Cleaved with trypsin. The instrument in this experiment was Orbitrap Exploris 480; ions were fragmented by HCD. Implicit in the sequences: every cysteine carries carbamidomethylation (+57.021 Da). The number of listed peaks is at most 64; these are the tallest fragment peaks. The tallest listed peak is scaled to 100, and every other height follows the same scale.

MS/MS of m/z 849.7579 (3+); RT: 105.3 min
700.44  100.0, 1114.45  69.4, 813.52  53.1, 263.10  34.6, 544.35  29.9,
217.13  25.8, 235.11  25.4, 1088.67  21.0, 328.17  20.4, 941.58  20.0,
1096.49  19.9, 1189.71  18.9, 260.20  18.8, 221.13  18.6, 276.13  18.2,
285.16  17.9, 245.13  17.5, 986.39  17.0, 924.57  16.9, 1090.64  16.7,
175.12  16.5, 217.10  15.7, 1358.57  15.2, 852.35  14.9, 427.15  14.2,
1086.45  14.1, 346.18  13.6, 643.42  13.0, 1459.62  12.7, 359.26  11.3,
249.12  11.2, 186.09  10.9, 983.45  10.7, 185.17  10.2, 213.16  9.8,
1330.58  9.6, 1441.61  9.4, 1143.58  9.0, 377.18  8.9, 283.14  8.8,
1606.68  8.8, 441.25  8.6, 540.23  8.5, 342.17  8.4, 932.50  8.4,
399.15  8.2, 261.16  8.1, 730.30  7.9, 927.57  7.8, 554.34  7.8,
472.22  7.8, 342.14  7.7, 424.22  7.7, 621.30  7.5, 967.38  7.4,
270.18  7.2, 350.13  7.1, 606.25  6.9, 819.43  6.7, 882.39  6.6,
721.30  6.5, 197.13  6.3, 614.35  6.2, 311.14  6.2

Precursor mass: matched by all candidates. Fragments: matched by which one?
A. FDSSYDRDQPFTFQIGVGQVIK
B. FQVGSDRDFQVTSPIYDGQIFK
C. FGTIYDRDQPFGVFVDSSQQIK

A
Number of matched b and y ions: 18 for A, 1 for B and 2 for C.

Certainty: confident
Peaks accounted for: 185.17 = internal-VI-CO, 186.09 = internal-GQ, 213.16 = internal-VI, 217.13 = internal-PF-CO, 221.13 = internal-FT-CO, 235.11 = a2, 245.13 = internal-PF, 249.12 = internal-FT, 260.20 = y2, 263.10 = b2, 270.18 = internal-IGV, 276.13 = internal-FQ, 285.16 = internal-VGQ, 328.17 = internal-PFT-H2O, 346.18 = internal-PFT, 350.13 = b3, 359.26 = y3, 377.18 = internal-TFQ, 544.35 = y5, 606.25 = b10 2+, 621.30 = internal-PFTFQ, 643.42 = y6, 700.44 = y7, 721.30 = b12-H2O 2+, 730.30 = b12 2+, 813.52 = y8, 924.57 = y9-NH3, 941.58 = y9, 986.39 = b8, 1086.45 = a9, 1088.67 = y10, 1114.45 = b9, 1189.71 = y11, 1330.58 = a11, 1358.57 = b11, 1441.61 = b12-H2O, 1459.62 = b12, 1606.68 = b13